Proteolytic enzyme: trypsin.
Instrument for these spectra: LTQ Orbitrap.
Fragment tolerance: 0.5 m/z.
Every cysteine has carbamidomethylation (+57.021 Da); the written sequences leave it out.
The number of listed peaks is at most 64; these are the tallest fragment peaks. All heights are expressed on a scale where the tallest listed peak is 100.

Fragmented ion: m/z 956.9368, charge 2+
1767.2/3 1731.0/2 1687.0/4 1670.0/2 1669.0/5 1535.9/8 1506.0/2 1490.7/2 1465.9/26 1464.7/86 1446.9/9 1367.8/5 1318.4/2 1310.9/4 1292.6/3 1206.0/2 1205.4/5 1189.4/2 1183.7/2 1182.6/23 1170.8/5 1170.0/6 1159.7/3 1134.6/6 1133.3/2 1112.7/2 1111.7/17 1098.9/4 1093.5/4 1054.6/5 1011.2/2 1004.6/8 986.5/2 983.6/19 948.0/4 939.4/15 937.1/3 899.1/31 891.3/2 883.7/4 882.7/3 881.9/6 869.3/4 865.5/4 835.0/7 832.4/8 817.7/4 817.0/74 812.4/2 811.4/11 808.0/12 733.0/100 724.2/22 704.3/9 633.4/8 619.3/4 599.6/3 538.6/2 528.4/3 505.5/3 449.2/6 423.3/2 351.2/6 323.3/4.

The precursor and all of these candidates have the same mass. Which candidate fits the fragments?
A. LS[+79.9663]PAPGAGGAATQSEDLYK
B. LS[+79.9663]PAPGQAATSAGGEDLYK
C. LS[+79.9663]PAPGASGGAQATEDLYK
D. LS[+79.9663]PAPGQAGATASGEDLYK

D, that is, LS[+79.9663]PAPGQAGATASGEDLYK. Matched b and y ions stand at 16 for A, 16 for B, 11 for C and 19 for D.

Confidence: 99%
Explained peaks: y3 +LYK (423.3); y7 (811.4); y9 +TA (983.6); y10 +A (1054.6); y11 +G (1111.7); y12 +A (1182.6); y14 +GQ (1367.8); y15 +P (1464.7); y15²⁺ (733.0); y16 +A (1535.9); y17²⁺ +P (817.0); b4 (449.2); b16 (1490.7); y8-NH3 (865.5); y15-H2O (1446.9); y17-H2O²⁺ (808.0); b4-H3PO4 (351.2); b7-H3PO4 (633.4); b8-H3PO4 (704.3); b10-H3PO4 (832.4); b12-H3PO4 (1004.6); y6 or y15-H2O²⁺ (724.2); precursor-H2O²⁺ (948.0); y7 13C (812.4); y11 13C (1112.7); y12 13C (1183.7); y15 13C (1465.9)